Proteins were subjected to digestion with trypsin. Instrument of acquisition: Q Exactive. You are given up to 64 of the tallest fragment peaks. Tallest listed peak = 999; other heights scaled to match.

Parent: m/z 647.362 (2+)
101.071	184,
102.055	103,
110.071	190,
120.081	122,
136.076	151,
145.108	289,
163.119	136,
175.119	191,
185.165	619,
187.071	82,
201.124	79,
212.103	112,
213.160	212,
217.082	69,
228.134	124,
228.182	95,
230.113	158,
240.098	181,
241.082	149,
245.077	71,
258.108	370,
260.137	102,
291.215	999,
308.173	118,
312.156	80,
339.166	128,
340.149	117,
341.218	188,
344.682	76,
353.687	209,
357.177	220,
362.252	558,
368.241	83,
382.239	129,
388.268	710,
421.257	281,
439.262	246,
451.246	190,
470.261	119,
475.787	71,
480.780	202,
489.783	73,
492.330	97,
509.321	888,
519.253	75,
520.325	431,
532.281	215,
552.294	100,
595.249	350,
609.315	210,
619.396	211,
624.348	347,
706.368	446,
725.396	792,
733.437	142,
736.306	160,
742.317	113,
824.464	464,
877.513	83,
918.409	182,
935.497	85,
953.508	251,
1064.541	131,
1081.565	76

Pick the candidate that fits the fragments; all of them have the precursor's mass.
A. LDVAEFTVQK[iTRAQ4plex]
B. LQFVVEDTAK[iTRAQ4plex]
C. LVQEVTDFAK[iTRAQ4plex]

Choice C (LVQEVTDFAK[iTRAQ4plex]). b and y ions matched: 2 for A, 2 for B and 11 for C.

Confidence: very high, 99%
Ion assignments: immonium Q (101.071) | immonium E (102.055) | immonium F (120.081) | tag ion (145.108) | a2 (185.165) | internal-VT (201.124) | b2 (213.160) | internal-TD (217.082) | internal-VQ (228.134) | internal-QE-CO (230.113) | internal-QE-H2O (240.098) | internal-QE (258.108) | y1 (291.215) | internal-VQE-H2O (339.166) | b3 (341.218) | internal-VQE (357.177) | y2 (362.252) | b4 (470.261) | y3 (509.321) | y8-H2O++ (532.281) | y4 (624.348) | y5 (725.396) | y6 (824.464) | y7-H2O (935.497) | y7 (953.508) | y8-NH3 (1064.541) | y8 (1081.565)